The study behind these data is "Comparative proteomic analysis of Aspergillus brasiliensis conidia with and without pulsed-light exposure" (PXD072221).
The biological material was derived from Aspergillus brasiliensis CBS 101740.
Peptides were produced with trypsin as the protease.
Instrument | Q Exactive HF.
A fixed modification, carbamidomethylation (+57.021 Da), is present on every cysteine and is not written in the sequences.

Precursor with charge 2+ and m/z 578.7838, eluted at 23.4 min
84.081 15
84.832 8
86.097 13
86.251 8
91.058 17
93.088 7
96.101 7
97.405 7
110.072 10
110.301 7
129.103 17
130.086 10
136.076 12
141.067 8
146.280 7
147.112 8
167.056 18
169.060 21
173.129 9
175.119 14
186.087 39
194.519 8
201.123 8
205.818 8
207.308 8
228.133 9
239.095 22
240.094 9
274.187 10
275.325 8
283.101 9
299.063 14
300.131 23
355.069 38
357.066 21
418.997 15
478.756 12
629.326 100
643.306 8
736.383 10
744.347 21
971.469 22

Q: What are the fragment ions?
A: y5 = 629.33, b2 = 186.09, b3 = 300.13, y8 = 971.47, b2-NH3 = 169.06, y6 = 744.35, y1 = 175.12, imm(L/I) = 86.10, y2 = 274.19, b3-NH3 = 283.10, internal NL = 228.13

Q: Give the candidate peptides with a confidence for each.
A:
* GQNLDPEEVR (prob. 0.99)

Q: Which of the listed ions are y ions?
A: y1, y2, y5, y6 and y8.

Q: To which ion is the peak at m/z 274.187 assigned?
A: Assignment for m/z 274.187: y2, i.e. the last 2 residues (VR), charge 1+.

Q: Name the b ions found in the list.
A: b2 and b3.